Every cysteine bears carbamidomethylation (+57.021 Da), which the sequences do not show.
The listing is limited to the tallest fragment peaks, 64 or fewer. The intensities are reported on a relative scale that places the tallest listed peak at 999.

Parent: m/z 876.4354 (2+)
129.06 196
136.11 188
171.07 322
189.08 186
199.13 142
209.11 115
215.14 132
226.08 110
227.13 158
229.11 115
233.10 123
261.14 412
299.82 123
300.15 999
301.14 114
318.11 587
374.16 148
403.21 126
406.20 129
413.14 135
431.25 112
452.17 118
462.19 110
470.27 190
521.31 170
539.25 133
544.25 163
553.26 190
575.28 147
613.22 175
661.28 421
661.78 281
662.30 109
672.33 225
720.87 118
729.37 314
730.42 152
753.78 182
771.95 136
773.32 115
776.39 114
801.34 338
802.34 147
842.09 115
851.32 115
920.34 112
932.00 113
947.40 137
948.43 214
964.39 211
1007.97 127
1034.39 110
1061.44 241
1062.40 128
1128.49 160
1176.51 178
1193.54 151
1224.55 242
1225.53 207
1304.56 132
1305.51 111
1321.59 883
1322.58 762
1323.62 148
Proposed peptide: TSEIPPYWQEFLNK (confident, 99%)
Theoretical neutral mass: 1750.8566 Da
Cleavages seen: 8 of 13
Source protein: Uncharacterized protein (Tery_1548, Q115J6)
Taxon: Trichodesmium erythraeum
Precursor neutral mass: 1750.856 Da
Annotation:
261.14 y2+
374.16 y3+
521.31 y4+
964.39 y7+
1224.55 y9+
1321.59 y10+
661.28 y10++
189.08 b2+
318.11 b3+
431.25 b4+
129.06 y1-H2O+
947.40 y7-NH3+
1304.56 y10-NH3+
171.07 b2-H2O+
300.15 b3-H2O+
413.14 b4-H2O+
403.21 a4+
136.11 Imm-Y
1225.53 y9+ iso1
1305.51 y10-NH3+ iso1
1322.58 y10+ iso1

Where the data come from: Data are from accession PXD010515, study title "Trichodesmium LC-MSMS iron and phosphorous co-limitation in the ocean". Sample origin: Trichodesmium erythraeum IMS101. Experimental condition: strain: IMS101. Digest: trypsin. Recorded on Orbitrap Fusion. The fragment scans are low resolution (about ±0.5 m/z).